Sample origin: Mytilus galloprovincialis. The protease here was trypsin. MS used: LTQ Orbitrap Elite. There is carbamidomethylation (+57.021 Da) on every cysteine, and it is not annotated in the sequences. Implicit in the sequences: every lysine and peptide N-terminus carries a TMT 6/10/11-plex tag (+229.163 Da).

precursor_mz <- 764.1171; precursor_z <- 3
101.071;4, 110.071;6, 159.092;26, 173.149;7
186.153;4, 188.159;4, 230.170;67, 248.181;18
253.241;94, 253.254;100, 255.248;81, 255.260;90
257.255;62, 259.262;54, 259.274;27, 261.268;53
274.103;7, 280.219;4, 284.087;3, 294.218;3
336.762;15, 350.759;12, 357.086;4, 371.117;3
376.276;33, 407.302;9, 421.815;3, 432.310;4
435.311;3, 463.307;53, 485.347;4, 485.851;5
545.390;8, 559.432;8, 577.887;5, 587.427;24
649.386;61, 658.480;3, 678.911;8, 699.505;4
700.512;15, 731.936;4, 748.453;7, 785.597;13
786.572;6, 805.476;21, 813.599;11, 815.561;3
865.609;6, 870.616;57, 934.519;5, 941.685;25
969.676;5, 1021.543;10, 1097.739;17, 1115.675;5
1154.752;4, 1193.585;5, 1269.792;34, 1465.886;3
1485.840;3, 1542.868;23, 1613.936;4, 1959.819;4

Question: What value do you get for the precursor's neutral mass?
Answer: 2289.329 Da, from (m/z − 1.00728) × 3.

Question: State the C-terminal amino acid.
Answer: It is lysine (K).

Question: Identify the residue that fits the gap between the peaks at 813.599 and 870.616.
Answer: A difference of 57.017 is observed; it matches glycine (G), residue mass 57.021.

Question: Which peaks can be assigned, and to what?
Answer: 376.276 [y1 +K]; 463.307 [y2 +S]; 649.386 [y3 +W]; 748.453 [y4 +V]; 805.476 [y5 +G]; 934.519 [y6 +E]; 1021.543 [y7 +S]; 587.427 [b1 +K]; 294.218 [b1++]; 700.512 [b2 +L]; 350.759 [b2++]; 813.599 [b3 +I]; 407.302 [b3++]; 870.616 [b4 +G]; 969.676 [b5 +V]; 485.347 [b5++]; 1097.739 [b6 +Q]; 577.887 [b7++ +G]; 1269.792 [b8 +D]; 678.911 [b9++ +S]; 559.432 [a1]; 785.597 [a3]; 941.685 [a5]; 274.103 [int. SEG]; 101.071 [imm. Q]; 159.092 [imm. W]; 230.170 [intact tag]

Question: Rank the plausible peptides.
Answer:
1) KLIGVQGDSEGVWSK (99%)

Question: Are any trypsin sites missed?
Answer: 1 left uncut: after K1.

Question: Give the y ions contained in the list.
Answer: y1, y2, y3, y4, y5, y6 and y7.

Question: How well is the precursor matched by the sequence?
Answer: The calculated m/z equals 764.1173; accordingly, the error equals -0.3 ppm.